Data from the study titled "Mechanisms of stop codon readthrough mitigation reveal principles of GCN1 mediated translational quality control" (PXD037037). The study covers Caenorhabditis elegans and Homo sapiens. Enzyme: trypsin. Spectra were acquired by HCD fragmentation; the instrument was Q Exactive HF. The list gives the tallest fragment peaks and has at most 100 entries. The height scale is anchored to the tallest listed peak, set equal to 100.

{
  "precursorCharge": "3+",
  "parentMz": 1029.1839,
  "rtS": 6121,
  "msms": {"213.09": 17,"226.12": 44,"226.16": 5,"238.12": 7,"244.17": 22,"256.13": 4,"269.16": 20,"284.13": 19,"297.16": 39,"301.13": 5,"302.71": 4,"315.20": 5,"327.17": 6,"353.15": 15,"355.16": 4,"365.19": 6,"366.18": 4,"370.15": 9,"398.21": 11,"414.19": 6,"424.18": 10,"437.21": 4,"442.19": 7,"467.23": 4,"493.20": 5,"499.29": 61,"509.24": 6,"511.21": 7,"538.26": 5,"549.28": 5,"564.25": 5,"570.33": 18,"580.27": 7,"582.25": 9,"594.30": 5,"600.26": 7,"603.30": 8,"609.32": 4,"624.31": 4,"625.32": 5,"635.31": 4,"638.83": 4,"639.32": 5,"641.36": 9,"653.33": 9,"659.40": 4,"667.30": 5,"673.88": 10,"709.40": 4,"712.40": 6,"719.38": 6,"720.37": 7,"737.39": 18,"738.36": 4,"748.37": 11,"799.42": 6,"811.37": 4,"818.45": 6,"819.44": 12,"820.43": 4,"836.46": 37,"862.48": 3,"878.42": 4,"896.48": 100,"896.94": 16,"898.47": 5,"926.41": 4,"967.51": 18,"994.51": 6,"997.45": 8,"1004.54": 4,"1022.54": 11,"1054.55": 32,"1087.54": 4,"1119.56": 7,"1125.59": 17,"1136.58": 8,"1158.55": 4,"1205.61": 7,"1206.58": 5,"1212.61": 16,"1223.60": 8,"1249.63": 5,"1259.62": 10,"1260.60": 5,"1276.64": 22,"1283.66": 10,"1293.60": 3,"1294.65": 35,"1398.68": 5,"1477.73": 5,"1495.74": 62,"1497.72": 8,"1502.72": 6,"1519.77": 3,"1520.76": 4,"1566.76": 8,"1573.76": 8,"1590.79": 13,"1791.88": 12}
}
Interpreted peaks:
- y2, 244.17
- y3, 315.20
- y5, 499.29
- y6, 570.33
- y7, 641.36
- y8, 712.40
- y9, 799.42
- y10, 896.48
- y11, 967.51
- y12, 1054.55
- y13, 1125.59
- y14, 1212.61
- y15, 1283.66
- y16, 1398.68
- y17, 1495.74
- y17^2, 748.37
- y18, 1566.76
- y21, 1791.88
- b3, 365.19
- b6, 624.31
- b7, 737.39
- b8, 836.46
- b9, 1022.54
- b10, 1136.58
- b11, 1223.60
- b12, 1294.65
- b15, 1519.77
- b16, 1590.79
- y2-H2O, 226.16
- y17-H2O, 1477.73
- b5-H2O, 549.28
- b7-H2O, 719.38
- b7-NH3, 720.37
- b8-H2O, 818.45
- b8-NH3, 819.44
- b9-H2O, 1004.54
- b10-NH3, 1119.56
- b11-H2O, 1205.61
- b11-NH3, 1206.58
- b11-H2O^2, 603.30
- b12-H2O, 1276.64
- b12-H2O^2, 638.83
- b12-NH3^2, 639.32
- b15-NH3, 1502.72
- b16-NH3, 1573.76
- a7, 709.40
- internal PD, 213.09
- internal APG, 226.12
- internal SAP-H2O, 238.12
- internal SAP, 256.13
- internal APD, 284.13
- internal APGA, 297.16
- internal WN, 301.13
- internal ASAP, 327.17
- internal AAPD, 355.16
- internal PSAAA, 398.21
- internal PDASA, 442.19
- internal PGAAPD, 509.24
- b15 isotope, 1520.76
Sequence: QVHTTGLVWNSAPGAAPDASASAPSAAAPSAPK (prob. 99%)
Mods: none
Precursor error: +1.1 ppm
Matched intensity: 77%
From protein: C-CAP/cofactor C-like domain-containing protein (cas-1, Q95YA9)
Protein positions: 911-943
Organism: Caenorhabditis elegans
Measured neutral mass: 3084.530 Da